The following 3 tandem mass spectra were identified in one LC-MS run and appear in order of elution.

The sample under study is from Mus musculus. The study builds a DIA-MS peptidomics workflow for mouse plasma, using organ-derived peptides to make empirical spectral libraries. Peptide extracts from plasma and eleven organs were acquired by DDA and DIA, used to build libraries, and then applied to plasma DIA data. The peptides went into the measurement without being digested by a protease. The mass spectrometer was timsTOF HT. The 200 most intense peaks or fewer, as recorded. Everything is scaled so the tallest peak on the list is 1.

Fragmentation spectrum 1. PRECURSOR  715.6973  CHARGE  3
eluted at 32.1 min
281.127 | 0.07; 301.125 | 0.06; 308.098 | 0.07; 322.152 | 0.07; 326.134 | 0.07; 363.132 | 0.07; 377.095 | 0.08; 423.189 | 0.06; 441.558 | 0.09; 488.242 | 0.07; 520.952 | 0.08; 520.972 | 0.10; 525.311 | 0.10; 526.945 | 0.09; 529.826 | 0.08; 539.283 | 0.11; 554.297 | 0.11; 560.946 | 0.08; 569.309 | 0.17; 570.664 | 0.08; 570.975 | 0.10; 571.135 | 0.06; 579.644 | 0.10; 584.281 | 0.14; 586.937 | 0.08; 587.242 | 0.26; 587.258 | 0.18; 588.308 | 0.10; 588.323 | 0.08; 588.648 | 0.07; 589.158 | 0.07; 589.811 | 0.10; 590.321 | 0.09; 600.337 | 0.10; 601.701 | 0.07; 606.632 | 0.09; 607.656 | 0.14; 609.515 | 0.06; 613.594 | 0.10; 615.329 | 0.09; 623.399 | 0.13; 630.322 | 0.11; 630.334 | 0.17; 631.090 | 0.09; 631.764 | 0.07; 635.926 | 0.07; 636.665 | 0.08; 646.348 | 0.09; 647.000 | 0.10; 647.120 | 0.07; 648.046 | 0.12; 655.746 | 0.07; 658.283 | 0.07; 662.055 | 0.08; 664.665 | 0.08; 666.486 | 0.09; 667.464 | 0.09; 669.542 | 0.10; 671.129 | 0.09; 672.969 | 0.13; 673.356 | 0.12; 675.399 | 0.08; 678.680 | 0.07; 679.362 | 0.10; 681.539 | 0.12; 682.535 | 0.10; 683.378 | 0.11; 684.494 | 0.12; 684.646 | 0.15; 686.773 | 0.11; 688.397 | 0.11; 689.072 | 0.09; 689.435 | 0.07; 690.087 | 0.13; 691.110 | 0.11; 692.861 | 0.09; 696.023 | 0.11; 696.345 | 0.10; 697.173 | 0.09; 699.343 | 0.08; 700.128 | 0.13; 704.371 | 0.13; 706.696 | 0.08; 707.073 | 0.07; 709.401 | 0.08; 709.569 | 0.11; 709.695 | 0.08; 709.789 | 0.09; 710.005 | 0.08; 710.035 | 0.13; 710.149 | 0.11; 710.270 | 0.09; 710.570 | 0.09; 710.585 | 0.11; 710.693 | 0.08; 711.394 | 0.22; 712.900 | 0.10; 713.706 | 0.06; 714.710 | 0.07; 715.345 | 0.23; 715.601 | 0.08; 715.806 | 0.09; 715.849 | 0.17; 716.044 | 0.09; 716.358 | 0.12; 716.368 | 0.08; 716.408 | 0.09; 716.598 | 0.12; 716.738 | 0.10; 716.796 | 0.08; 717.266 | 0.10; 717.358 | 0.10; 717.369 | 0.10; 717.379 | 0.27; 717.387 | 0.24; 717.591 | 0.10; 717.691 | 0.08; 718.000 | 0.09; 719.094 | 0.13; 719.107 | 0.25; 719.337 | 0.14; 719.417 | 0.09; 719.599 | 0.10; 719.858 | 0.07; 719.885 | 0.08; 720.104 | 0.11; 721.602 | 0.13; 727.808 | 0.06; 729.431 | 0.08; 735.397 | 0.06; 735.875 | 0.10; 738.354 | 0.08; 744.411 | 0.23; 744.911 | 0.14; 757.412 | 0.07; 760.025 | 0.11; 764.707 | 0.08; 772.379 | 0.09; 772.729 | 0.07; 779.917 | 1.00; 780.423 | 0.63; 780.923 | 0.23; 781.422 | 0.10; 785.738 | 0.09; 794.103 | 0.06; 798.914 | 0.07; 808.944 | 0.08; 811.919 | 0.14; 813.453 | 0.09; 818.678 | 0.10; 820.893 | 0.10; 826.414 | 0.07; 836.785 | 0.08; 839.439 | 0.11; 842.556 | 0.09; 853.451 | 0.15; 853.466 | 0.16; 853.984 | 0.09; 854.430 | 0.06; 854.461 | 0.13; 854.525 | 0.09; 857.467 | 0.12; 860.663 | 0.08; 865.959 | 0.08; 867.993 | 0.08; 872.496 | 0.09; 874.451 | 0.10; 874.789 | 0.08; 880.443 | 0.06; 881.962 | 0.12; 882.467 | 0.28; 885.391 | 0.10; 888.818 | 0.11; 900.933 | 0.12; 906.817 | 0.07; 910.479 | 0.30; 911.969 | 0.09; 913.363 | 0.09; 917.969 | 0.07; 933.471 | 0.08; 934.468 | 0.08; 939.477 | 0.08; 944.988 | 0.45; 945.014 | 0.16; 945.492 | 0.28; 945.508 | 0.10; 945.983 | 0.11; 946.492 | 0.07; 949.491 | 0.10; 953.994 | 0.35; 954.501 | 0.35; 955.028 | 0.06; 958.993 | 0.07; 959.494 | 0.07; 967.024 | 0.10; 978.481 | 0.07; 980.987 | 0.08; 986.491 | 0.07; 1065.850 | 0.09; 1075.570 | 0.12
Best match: ALRQDLGVHDAPTIAFGGSYG
Probability correct: 90%
Elemental formula: C95H145N27O30
Monoisotopic mass: 2144.0651 Da
Precursor error: +2.3 ppm
Measured neutral mass: 2144.070 Da
Interpreted peaks: 326.134 is y3 | 587.242 is y6 | 658.283 is y7 | 696.345 is y14^2 | 709.695 is p-H2O^3 | 710.035 is p-H2O^3 isotope | 735.397 is b14-H2O^2 | 735.875 is b14-NH3^2 | 744.411 is b14^2 | 744.911 is b14^2 isotope | 772.379 is y16-H2O^2 | 779.917 is b15^2 | 780.423 is b15^2 isotope | 780.923 is b15^2 2nd isotope | 781.422 is b15^2 3rd isotope | 853.451 is b16^2 | 881.962 is b17^2 | 910.479 is b18^2 | 944.988 is b19-H2O^2 | 945.492 is b19-H2O^2 isotope | 953.994 is b19^2 | 954.501 is b19^2 isotope | 980.987 is y19^2

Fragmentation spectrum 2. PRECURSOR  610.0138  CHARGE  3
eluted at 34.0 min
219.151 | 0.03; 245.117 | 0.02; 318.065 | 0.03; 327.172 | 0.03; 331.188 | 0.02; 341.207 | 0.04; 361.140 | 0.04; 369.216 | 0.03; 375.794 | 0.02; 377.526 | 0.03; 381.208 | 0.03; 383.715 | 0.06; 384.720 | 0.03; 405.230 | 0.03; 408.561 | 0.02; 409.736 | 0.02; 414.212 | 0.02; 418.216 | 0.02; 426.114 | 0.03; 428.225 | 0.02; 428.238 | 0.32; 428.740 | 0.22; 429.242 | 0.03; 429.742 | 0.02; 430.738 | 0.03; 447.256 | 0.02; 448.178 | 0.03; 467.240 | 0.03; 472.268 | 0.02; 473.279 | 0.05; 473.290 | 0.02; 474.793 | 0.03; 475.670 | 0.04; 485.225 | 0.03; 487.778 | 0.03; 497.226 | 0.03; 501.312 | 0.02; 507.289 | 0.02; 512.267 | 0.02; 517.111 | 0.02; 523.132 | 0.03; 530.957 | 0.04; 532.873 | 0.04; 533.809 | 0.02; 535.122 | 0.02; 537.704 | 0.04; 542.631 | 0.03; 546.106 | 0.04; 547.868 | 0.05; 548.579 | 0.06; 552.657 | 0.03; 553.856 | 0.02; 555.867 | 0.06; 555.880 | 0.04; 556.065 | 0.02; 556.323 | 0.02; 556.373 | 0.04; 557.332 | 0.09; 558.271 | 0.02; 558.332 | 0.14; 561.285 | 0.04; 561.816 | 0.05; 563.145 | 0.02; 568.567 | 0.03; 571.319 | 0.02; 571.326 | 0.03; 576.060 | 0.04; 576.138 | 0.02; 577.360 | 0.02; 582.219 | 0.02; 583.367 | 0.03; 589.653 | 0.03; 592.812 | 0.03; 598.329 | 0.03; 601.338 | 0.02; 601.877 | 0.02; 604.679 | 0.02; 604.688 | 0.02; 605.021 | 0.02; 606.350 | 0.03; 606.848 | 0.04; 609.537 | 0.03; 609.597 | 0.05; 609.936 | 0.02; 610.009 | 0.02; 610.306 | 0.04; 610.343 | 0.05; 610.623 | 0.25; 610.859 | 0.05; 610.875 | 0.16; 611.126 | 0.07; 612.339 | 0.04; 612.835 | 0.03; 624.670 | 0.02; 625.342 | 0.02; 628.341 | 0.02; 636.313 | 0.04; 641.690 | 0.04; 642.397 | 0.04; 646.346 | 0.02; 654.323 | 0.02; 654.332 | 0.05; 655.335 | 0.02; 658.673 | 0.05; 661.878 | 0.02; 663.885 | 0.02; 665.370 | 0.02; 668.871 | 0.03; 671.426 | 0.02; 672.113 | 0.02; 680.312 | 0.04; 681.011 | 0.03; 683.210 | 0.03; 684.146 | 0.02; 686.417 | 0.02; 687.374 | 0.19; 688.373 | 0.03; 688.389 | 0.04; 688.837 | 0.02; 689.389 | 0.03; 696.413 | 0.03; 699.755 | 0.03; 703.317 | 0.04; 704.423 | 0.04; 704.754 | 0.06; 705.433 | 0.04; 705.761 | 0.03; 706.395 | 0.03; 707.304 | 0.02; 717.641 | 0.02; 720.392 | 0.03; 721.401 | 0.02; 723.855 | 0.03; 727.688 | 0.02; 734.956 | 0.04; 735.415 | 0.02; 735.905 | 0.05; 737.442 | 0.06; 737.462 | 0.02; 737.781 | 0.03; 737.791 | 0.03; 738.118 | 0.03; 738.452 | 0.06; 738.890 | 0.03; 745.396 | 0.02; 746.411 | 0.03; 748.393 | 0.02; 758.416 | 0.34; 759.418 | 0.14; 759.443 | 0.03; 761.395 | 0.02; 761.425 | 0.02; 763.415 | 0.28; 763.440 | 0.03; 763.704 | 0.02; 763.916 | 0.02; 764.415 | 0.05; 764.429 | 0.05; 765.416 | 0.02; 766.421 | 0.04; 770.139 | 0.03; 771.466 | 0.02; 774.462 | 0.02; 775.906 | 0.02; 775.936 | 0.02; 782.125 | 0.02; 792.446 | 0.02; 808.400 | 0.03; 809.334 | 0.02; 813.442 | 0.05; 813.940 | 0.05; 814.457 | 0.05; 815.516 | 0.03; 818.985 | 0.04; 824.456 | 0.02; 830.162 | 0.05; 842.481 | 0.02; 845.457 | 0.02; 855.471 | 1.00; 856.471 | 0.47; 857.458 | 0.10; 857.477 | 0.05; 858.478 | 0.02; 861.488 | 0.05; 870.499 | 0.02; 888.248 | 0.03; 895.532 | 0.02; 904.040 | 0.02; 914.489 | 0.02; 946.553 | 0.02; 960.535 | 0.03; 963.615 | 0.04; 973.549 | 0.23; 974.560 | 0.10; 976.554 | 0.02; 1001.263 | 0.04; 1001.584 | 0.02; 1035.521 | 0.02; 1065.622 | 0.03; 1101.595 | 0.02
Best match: MKVFVTGPLPAEGRAALA
Probability correct: 99%
Elemental formula: C83H138N22O22S
Monoisotopic mass: 1827.0077 Da
Precursor error: +6.5 ppm
Measured neutral mass: 1827.020 Da
Interpreted peaks: 414.212 is AEGR internal | 428.238 is y9^2 | 428.740 is y9^2 isotope | 429.242 is y9^2 2nd isotope | 429.742 is y9^2 3rd isotope | 430.738 is b8^2 | 447.256 is VFVT internal | 501.312 is y5 | 558.332 is y6 | 561.816 is y12^2 | 571.326 is b11^2 | 610.009 is p^3 | 612.339 is y13^2 | 661.878 is y14^2 | 687.374 is y7 | 688.373 is y7 isotope | 688.389 is b6-H2O | 689.389 is b6-H2O isotope | 706.395 is b6 | 735.415 is y15^2 | 745.396 is b7-H2O | 758.416 is y8 | 759.418 is y8 isotope | 763.415 is b7 | 775.936 is y16-H2O^2 | 813.442 is b16^2 | 813.940 is b16^2 isotope | 855.471 is y9 | 856.471 is y9 isotope | 857.477 is y9 2nd isotope | 858.478 is y9 3rd isotope | 973.549 is b9 | 974.560 is b9 isotope

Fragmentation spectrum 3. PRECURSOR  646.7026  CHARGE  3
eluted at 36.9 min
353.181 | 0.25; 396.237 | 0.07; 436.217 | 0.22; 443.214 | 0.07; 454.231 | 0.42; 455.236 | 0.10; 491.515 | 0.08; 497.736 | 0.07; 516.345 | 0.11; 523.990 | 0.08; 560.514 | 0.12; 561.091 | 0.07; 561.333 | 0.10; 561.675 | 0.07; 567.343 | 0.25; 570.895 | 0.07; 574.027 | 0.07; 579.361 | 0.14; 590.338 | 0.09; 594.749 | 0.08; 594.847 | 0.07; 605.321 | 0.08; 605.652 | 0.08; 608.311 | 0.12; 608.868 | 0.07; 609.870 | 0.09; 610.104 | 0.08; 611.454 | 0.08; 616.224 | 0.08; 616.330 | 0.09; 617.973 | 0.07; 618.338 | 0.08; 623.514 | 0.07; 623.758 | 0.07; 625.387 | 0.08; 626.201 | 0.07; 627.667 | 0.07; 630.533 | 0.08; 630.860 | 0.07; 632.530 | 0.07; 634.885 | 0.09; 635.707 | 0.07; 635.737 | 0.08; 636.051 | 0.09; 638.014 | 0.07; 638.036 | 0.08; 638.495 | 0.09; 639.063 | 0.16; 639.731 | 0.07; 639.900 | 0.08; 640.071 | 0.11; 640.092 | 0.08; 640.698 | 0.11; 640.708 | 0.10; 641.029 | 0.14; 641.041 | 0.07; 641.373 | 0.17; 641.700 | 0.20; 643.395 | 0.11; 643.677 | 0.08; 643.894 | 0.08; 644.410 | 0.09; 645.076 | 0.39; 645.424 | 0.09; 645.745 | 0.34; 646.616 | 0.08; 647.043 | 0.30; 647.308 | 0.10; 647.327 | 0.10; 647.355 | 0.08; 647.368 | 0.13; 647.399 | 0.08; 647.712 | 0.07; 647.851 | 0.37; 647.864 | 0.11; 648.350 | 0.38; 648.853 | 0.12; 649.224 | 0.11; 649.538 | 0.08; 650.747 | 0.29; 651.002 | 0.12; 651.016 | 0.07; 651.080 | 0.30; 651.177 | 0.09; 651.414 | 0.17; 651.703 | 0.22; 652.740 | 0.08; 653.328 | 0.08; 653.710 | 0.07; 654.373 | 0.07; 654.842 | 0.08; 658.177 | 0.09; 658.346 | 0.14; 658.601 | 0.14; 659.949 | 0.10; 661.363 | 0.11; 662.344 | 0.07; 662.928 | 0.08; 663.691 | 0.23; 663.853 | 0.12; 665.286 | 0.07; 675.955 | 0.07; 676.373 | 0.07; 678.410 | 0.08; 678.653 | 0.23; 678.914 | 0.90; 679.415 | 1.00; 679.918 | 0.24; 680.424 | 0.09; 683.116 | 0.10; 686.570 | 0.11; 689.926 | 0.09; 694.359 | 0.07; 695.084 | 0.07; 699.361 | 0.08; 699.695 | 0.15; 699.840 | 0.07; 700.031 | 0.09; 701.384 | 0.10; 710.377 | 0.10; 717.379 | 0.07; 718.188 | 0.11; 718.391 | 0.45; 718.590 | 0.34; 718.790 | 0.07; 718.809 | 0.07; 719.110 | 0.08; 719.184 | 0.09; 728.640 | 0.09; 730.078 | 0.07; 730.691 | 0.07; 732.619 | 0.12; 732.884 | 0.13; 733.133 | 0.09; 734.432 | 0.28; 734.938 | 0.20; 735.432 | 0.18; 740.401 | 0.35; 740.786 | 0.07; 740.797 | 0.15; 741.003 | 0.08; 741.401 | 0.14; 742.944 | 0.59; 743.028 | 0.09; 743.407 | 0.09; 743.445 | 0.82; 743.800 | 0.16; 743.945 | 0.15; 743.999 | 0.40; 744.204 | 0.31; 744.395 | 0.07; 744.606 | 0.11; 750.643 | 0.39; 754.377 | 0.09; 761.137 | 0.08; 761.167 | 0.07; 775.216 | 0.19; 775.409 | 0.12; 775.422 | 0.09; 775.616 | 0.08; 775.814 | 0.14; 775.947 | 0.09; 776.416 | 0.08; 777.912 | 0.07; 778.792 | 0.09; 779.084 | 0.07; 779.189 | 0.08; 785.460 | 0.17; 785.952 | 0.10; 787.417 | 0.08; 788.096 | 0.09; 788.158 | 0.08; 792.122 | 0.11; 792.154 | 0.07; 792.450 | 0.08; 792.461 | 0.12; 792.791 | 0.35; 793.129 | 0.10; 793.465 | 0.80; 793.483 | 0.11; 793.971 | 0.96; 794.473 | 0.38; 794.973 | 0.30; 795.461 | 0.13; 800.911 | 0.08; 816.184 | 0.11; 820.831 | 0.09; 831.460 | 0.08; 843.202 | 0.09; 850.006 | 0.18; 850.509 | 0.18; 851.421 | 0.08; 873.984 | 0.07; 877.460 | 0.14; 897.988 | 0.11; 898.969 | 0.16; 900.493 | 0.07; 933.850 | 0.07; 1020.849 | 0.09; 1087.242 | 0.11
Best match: [Gln->pyro-Glu]-QQLTQAQEALKSLGALKK
Probability correct: 90%
Elemental formula: C85H148N24O27
Monoisotopic mass: 1937.0946 Da
Precursor error: -4.4 ppm
Measured neutral mass: 1937.086 Da
Interpreted peaks: 353.181 is b3 | 436.217 is b4-H2O | 454.231 is b4 | 455.236 is b4 isotope | 516.345 is y5 | 579.361 is y11^2 | 634.885 is y12-NH3^2 | 640.698 is p-H2O^3 | 641.029 is p-H2O^3 isotope | 643.395 is y12^2 | 643.894 is y12^2 isotope | 653.328 is b6 | 678.914 is y13^2 | 679.415 is y13^2 isotope | 679.918 is y13^2 2nd isotope | 680.424 is y13^2 3rd isotope | 734.432 is y14-NH3^2 | 734.938 is y14-NH3^2 isotope | 740.401 is b14^2 | 742.944 is y14^2 | 743.445 is y14^2 isotope | 743.945 is y14^2 2nd isotope | 793.465 is y15^2 | 793.971 is y15^2 isotope | 794.473 is y15^2 2nd isotope | 794.973 is y15^2 3rd isotope | 850.006 is y16^2 | 850.509 is y16^2 isotope